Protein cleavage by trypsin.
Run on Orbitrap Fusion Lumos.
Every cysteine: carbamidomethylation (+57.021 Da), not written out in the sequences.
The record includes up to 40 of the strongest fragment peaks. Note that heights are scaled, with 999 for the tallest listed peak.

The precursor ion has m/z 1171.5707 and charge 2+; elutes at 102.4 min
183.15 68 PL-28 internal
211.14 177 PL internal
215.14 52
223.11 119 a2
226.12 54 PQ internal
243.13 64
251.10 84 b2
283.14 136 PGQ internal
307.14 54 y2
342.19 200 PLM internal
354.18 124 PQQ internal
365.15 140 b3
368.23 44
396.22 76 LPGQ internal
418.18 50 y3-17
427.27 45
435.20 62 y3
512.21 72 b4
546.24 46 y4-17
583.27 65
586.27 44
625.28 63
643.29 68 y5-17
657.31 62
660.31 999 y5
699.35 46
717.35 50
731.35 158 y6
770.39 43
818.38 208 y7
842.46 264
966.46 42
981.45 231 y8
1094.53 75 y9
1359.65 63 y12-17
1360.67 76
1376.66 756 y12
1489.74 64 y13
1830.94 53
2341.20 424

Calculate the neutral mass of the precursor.
2341.127 Da, from (m/z − 1.00728) × 2.

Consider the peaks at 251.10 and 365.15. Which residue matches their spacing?
The difference is 114.05, which corresponds to asparagine (N), residue mass 114.04.

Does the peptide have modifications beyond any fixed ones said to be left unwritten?
The answer is no.

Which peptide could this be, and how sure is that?
  SYNFPLMLPGQIYSAPQQCK | very strong

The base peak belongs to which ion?
m/z 660.31 is due to y5, that is, the last 5 residues (PQQCK), charge 1+.

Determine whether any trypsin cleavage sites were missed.
No missed sites.

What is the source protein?
Peptidase M12B domain-containing protein (g.35356, A0A1B6GBD3, Cuerna arida), residues 887 to 906; the same sequence is also encoded elsewhere (other genes: 1).

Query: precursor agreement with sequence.
We calculate m/z 1171.5690, so the error is +1.4 ppm.